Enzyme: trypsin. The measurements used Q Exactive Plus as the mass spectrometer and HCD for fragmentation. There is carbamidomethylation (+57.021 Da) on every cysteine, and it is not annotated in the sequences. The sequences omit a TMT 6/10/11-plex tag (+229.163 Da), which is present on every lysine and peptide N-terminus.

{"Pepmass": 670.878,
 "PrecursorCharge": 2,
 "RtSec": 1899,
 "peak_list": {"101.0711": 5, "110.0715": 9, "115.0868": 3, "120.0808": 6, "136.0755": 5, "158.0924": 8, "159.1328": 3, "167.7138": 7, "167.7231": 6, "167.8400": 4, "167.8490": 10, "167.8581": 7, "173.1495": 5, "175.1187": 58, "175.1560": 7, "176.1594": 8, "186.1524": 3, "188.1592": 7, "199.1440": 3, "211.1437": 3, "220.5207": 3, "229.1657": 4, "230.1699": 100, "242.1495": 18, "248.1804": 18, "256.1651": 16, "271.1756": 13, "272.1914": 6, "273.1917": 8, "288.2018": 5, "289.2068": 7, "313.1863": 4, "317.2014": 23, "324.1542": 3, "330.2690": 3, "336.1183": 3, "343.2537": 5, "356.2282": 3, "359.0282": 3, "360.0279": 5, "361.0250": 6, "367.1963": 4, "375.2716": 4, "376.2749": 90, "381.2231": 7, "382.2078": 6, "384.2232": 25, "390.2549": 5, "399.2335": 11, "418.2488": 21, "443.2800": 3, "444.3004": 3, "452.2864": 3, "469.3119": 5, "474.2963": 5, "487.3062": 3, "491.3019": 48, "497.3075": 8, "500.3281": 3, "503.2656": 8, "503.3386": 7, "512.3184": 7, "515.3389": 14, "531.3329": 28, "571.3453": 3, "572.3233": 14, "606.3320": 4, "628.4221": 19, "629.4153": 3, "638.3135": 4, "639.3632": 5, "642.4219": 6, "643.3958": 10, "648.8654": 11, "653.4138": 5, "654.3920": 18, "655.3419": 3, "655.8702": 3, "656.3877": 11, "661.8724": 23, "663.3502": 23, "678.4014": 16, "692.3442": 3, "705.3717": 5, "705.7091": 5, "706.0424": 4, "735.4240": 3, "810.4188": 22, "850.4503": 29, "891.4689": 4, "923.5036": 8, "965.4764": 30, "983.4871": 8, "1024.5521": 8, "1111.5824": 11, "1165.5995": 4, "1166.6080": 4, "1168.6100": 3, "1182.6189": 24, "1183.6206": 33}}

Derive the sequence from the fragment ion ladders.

The 2+ precursor at m/z 670.878 corresponds to a neutral mass of 1339.741 Da.

The y-ion series, read from the C-terminus, with a start of 19.018 (water plus a proton):
y1 376.2749: +357.2571 = K(+229.16)
y2 491.3019: +115.0270 = D
y3 606.3320: +115.0301 = D
y4 663.3502: +57.0182 = G
y5 810.4188: +147.0686 = F
y6 923.5036: +113.0848 = L/I
y7 1024.5521: +101.0485 = T
Intact peptide (MH+) less the final y ion: 316.20 = S with the terminal +229.16

b ladder as read from the N-terminus, with a proton (1.007) as the base:
b1 317.2014: +316.1941 = S with the terminal +229.16
b2 418.2488: +101.0474 = T
b3 531.3329: +113.0841 = L/I
b4 678.4014: +147.0685 = F
b5 735.4240: +57.0226 = G
b6 850.4503: +115.0263 = D
b7 965.4764: +115.0261 = D
The whole peptide (MH+ - H2O) lies 357.26 above the last b ion, matching K(+229.16)

Calculated mass 1339.739 Da; matched peptide STLFGDDK. Note that the steps do not separate L from I.

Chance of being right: 99%
Peaks accounted for: [(120.0808, "imm. F"), (230.1699, "tag ion"), (289.2068, "a1"), (317.2014, "b1"), (376.2749, "y1"), (390.2549, "a2"), (418.2488, "b2"), (491.3019, "y2"), (503.3386, "a3"), (531.3329, "b3"), (606.3320, "y3"), (661.8724, "prec-H2O 2+"), (663.3502, "y4"), (678.4014, "b4"), (735.4240, "b5"), (810.4188, "y5"), (850.4503, "b6"), (923.5036, "y6"), (965.4764, "b7"), (1024.5521, "y7")]